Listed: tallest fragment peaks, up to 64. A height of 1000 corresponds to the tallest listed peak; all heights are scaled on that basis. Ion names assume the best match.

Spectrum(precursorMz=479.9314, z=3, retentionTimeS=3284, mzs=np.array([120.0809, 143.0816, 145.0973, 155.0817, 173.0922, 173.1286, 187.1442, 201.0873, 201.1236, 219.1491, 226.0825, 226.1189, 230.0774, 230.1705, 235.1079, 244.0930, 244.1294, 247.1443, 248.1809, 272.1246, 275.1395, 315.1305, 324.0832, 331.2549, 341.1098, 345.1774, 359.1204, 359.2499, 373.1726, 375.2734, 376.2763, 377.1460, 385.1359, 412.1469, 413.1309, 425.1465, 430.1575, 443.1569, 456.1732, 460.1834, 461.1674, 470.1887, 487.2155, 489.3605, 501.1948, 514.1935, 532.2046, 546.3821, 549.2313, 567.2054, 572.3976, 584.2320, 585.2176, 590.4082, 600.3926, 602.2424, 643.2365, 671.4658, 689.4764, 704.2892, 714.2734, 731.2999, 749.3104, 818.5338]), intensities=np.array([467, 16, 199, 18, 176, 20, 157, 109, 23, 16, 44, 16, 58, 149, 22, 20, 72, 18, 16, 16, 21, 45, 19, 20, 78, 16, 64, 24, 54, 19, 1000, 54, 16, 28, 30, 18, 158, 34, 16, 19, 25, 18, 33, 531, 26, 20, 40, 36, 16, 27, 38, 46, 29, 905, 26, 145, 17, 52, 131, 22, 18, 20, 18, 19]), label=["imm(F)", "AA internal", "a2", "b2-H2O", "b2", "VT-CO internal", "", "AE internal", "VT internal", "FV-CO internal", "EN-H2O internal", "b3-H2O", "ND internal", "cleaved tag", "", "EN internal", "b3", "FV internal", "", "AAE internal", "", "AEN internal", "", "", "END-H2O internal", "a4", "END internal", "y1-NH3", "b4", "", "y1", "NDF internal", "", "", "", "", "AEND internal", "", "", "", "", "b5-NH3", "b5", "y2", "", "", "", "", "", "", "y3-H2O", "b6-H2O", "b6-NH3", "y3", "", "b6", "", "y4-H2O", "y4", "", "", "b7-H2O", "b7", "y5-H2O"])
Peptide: TAAENDFVTLK[TMT6plex]
Estimated confidence: firm, 99%
Other possibilities: none
Formula: C61[13C]4H105N14[15N]O21 | Monoisotopic mass: 1436.7714 Da | Mass error: +0.7 ppm | Matched intensity: 87% | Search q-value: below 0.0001 | From protein: Keratin, type II cytoskeletal 2 epidermal (KRT2, P35908) | Residues: 276-286 | Precursor neutral mass: 1436.772 Da

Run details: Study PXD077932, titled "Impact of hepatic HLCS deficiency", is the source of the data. The sample was prepared from Mus musculus. Digestion enzyme: trypsin. MS2 spectra: HCD, acquired on Orbitrap Fusion Lumos.